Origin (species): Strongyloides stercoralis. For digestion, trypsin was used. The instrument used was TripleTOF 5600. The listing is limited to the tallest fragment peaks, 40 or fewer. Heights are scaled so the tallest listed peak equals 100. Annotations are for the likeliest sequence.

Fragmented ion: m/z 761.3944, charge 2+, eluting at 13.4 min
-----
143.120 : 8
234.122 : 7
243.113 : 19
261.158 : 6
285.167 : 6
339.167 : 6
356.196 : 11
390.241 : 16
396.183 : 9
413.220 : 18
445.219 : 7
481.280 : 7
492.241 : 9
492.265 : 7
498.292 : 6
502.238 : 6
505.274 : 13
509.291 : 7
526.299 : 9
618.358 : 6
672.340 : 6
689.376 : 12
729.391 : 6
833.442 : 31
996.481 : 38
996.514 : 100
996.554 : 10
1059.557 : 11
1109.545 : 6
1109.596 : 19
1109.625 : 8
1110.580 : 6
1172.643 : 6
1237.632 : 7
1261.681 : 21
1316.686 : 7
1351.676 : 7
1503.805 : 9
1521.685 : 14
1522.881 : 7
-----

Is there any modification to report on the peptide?
No modification to report.

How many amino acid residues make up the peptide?
A total of 14 residues.

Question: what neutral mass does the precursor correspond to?
1520.774 Da = 2 × (m/z − 1.00728).

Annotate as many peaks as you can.
y4: 390.241
y5 +D: 505.274
y6 +L: 618.358
y8 +SQ: 833.442
y9 +Y: 996.514
y10 +I: 1109.596
y11 +Q: 1237.632
y12 +N: 1351.676
b4: 413.220
b5 +I: 526.299
b6 +Y: 689.376
y7-NH3: 729.391
b4-NH3: 396.183
b6-NH3: 672.340
a2: 143.120
internal-NQ: 243.113
internal-INQ: 356.196

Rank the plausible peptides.
1) GINQIYSQLDGSVK, probability 0.90

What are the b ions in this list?
b4, b5 and b6.

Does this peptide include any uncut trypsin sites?
None.

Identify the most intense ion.
Ion: y9. m/z: 996.514. Corresponds to the last 9 residues (YSQLDGSVK), charge 1+.

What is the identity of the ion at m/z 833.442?
The ion observed at m/z 833.442 is y8. It represents the last 8 residues (SQLDGSVK), charge 1+.